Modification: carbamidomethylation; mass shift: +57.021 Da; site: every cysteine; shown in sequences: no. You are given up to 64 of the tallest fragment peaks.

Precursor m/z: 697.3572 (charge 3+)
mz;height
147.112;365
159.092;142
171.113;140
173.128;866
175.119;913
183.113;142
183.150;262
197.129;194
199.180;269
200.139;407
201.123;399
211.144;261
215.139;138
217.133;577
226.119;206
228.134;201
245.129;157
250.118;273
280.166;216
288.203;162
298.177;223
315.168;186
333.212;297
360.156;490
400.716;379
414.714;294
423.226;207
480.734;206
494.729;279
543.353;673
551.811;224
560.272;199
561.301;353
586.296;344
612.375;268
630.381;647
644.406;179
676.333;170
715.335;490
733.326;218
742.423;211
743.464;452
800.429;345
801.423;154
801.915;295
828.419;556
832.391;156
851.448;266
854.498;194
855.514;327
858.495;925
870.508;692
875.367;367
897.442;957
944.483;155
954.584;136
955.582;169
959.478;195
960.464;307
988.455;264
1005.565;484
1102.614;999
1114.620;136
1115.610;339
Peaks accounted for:
147.112,y1
333.212,y3
543.353,y5
630.381,y6
743.464,y7
858.495,y8
1005.565,y9
1102.614,y10
551.811,y10++
200.139,b2
586.296,b5
715.335,b6
828.419,b7
414.714,b7++
988.455,b8
494.729,b8++
215.139,y4-NH3++
612.375,y6-H2O
183.113,b2-NH3
800.429,a7
280.166,int(ISP-H2O)
298.177,int(ISP)
360.156,int(PFD)
560.272,int(PFDIS)
Proposed peptide: KARDDELCPFDISPISVK
Conf.: 99%
Mods: only the fixed ones
Chemical formula: C91H148N24O30S
Calculated monoisotopic mass: 2089.0514 Da
Mass error: -0.8 ppm
Explained intensity: 45%
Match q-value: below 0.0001
Protein match: Alpha-macroglobulin-like TED domain-containing protein (DPMN_022714, A0A9D4NPS0)
Taxon: Dreissena polymorpha
Neutral mass: 2089.050 Da
Residues the ladder does not order: K1-A2, R3-D5, P14-I15, S16-V17

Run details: organism=Dreissena polymorpha. Enzyme used for proteolysis: trypsin. The instrument in this experiment was Q Exactive.